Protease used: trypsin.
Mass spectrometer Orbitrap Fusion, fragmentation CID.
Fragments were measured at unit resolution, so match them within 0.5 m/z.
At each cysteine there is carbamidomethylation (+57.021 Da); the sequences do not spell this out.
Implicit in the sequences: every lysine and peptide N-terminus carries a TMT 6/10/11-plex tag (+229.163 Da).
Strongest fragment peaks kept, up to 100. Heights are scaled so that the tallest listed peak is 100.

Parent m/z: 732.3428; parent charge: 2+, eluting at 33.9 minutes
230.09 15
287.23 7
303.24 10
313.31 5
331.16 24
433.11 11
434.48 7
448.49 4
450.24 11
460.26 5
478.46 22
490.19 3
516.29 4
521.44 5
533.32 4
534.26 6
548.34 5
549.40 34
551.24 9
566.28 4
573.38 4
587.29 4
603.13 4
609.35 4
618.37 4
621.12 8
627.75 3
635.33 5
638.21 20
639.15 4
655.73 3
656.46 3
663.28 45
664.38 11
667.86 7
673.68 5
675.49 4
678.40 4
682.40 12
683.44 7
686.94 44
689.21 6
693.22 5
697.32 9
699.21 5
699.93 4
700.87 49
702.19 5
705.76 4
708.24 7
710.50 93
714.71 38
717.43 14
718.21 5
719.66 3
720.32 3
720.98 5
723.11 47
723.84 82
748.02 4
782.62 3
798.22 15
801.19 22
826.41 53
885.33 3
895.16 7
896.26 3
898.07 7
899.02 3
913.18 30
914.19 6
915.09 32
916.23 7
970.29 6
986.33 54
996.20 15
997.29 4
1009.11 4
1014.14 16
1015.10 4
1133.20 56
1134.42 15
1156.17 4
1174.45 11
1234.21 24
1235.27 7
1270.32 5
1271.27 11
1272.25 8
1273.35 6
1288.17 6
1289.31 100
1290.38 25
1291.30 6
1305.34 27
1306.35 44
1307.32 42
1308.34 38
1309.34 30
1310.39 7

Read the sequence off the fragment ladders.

Converting the precursor at m/z 732.3428 (2+) to neutral mass gives 1462.671 Da.

y ions: C-terminus first, starting mass water plus a proton (19.018):
y 551.24: +532.22 = a gap (residues unknown)
y 638.21: +86.97 = S
y 801.19: +162.98 = Y
y 915.09: +113.90 = N
y 986.33: +71.24 = A
y 1133.20: +146.87 = F
From the last y ion to the intact peptide (MH+): 330.48 = T with the terminal +229.16

b ions in order from the N-terminus, measured from a proton (1.007):
b1 331.16: +330.15 = T with the terminal +229.16
b2 478.46: +147.30 = F
b3 549.40: +70.94 = A
b4 663.28: +113.88 = N
b5 826.41: +163.13 = Y
b6 913.18: +86.77 = S
b8 1174.45: +261.27 = a gap, perhaps C(+57.02) + T, or F + N, or M(+15.99) + N
b9 1289.31: +114.86 = D
Between the last b ion and the whole peptide (MH+ - H2O): 156.36 = R

Reading, N- to C-terminus: TFANYS[261.27 Da]DR (unresolved stretches are given as masses).

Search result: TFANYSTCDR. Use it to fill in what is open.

261.27: TC[+57.0215], 261.078 by calculation
Total: 1462.671 Da calculated, 1462.671 Da from the precursor.

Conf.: near certain
Explained peaks:
| m/z | ion |
|---|---|
| 303.24 | a1 |
| 331.16 | b1 |
| 433.11 | y3-NH3 |
| 450.24 | a2 or y3 |
| 460.26 | b2-H2O |
| 478.46 | b2 |
| 549.40 | b3 |
| 551.24 | y4 |
| 621.12 | y5-NH3 |
| 635.33 | a4 |
| 638.21 | y5 |
| 639.15 | y5 13C |
| 663.28 | b4 |
| 664.38 | b4 13C |
| 723.11 | precursor-H2O²⁺ |
| 801.19 | y6 |
| 826.41 | b5 |
| 913.18 | b6 |
| 914.19 | b6 13C |
| 915.09 | y7 |
| 916.23 | y7 13C |
| 986.33 | y8 |
| 1133.20 | y9 |
| 1174.45 | b8 |
| 1289.31 | b9 |
| 1290.38 | b9 13C |